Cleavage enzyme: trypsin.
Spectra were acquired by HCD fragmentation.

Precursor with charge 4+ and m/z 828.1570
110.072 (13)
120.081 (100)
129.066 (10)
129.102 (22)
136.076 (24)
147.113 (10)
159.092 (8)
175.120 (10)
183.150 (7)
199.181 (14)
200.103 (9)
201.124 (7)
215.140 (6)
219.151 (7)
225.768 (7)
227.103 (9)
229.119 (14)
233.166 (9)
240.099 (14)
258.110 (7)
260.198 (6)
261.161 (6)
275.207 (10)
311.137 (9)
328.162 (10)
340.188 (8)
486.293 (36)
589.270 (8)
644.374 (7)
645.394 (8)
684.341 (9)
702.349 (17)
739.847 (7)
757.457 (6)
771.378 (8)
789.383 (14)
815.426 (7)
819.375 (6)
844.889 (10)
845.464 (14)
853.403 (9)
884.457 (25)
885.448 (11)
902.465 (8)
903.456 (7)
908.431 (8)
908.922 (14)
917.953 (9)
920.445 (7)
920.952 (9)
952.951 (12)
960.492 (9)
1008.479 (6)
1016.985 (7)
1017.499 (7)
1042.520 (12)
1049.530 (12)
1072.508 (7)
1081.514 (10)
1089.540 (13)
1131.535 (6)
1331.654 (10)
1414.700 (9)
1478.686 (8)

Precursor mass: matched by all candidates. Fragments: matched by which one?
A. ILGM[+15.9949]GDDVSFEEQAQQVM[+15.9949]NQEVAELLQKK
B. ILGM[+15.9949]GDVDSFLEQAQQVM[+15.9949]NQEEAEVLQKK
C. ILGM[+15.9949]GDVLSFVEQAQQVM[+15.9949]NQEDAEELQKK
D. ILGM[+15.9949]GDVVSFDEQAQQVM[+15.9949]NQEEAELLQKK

The answer is C, ILGM[+15.9949]GDVLSFVEQAQQVM[+15.9949]NQEDAEELQKK. Matched ions (b and y): 2 for A, 3 for B, 18 for C and 4 for D.

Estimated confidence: 0.99
What each peak is: 120.08 (imm. F); 129.10 (y1-H2O); 147.11 (y1); 199.18 (a2); 200.10 (internal QA); 201.12 (internal LS); 229.12 (internal VE); 240.10 (internal EQ-H2O); 258.11 (internal EQ); 275.21 (y2); 328.16 (internal QAQ); 645.39 (y5); 684.34 (b7-H2O); 702.35 (b7); 739.85 (y12^2+); 789.38 (y13^2+); 815.43 (b8); 844.89 (y14-NH3^2+); 845.46 (y7); 853.40 (y14^2+); 884.46 (b9-H2O); 902.47 (b9); 908.43 (y15-H2O^2+); 908.92 (y15-NH3^2+); 920.95 (y16-CH4SO^2+); 952.95 (y16^2+); 960.49 (y8); 1008.48 (y17-NH3^2+); 1016.99 (y17^2+); 1049.53 (b10); 1072.51 (y9-NH3); 1081.51 (y18^2+); 1089.54 (y9); 1331.65 (y11); 1478.69 (y12)